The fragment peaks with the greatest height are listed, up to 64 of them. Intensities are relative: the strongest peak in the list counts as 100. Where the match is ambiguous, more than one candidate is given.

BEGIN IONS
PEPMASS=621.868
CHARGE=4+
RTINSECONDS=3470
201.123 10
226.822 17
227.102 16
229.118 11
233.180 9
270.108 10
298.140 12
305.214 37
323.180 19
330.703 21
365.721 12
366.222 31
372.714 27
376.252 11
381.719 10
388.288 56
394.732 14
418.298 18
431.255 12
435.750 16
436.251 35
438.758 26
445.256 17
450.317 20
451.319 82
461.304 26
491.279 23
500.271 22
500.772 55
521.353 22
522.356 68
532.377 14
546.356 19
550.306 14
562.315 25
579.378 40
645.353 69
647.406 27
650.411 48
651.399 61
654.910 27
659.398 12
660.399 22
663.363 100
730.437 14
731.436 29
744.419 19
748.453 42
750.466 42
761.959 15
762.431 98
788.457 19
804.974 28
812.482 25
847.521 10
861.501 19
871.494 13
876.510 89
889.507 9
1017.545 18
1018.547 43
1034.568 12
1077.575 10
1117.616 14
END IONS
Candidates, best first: {"(+304.21)-ADATVVTDVK(+304.21)PEAGAK(+304.21)": "99%"}
Calculated monoisotopic mass: 2483.4417 Da | Bond coverage: 14 of 15 | Protein: Putative signal peptide protein containing LysM motif (Bd2473, Q6MKC8) | Position in protein: 218-233 | Observed mass: 2483.443 Da
Ion assignments: 201.123 [internal TV], 227.102 [internal PE], 298.140 [internal PEA], 305.214 [intact tag], 376.252 [b1], 381.719 [y5-NH3^2], 438.758 [y6^2], 451.319 [y1], 491.279 [b2], 522.356 [y2], 532.377 [internal VK(+304.21)], 562.315 [b3], 579.378 [y3], 645.353 [b4-H2O], 647.406 [internal DVK(+304.21)], 650.411 [y4], 654.910 [y7^2], 663.363 [b4], 730.437 [internal K(+304.21)PEA], 744.419 [b5-H2O], 748.453 [internal TDVK(+304.21)], 761.959 [y9^2], 762.431 [b5], 804.974 [b10^2], 812.482 [y10^2], 861.501 [b6], 876.510 [y6], 1077.575 [b8]

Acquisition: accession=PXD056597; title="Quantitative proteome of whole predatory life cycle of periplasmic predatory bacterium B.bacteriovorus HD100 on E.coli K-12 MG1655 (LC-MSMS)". The sample analysed here came from Bdellovibrio bacteriovorus HD100. Experimental condition: strain: HD100 and K-12 MG1655; material: cell pellet; genotype: wild type; medium: Ca/HEPES buffer. The digesting enzyme was trypsin. The data come from Orbitrap Fusion Lumos.